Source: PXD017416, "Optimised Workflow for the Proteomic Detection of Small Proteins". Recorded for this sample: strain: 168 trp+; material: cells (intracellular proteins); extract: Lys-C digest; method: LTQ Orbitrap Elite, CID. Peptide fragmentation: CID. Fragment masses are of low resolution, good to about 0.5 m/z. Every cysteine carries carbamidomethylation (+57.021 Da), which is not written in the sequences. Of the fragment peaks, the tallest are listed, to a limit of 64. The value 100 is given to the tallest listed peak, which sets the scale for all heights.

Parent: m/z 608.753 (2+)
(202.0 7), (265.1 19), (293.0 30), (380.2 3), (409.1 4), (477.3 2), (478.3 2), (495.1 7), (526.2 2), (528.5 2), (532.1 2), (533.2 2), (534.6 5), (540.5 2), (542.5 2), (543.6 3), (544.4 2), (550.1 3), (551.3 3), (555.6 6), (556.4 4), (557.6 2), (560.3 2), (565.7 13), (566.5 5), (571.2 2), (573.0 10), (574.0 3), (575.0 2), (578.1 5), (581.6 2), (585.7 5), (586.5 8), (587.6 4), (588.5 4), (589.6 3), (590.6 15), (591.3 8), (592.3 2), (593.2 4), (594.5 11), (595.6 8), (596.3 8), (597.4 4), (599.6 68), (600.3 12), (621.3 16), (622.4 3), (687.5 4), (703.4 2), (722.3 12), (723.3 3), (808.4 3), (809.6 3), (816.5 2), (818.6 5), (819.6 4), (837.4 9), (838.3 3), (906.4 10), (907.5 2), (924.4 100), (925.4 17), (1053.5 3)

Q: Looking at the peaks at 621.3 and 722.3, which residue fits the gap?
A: With a residue mass of 101.0, threonine (T) matches the gap of 101.0.

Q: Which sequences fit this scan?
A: YESDTPDFDK [99%]

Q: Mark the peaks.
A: [(409.1, "y3"), (621.3, "y5"), (722.3, "y6"), (837.4, "y7"), (924.4, "y8"), (293.0, "b2"), (380.2, "b3"), (596.3, "b5"), (808.4, "b7"), (906.4, "y8-H2O"), (477.3, "b4-H2O"), (578.1, "b5-H2O"), (265.1, "a2"), (599.6, "p-H2O^2"), (622.4, "y5 iso1"), (723.3, "y6 iso1"), (838.3, "y7 iso1"), (907.5, "y8-H2O iso1"), (925.4, "y8 iso1")]

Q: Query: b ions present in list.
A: b2, b3, b5 and b7.

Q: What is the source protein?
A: Swarming motility protein SwrC (swrC, O31501), residues 652 to 661.

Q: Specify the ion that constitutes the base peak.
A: The peak at m/z 924.4 is the ion y8, which here means the last 8 residues (SDTPDFDK), charge 1+.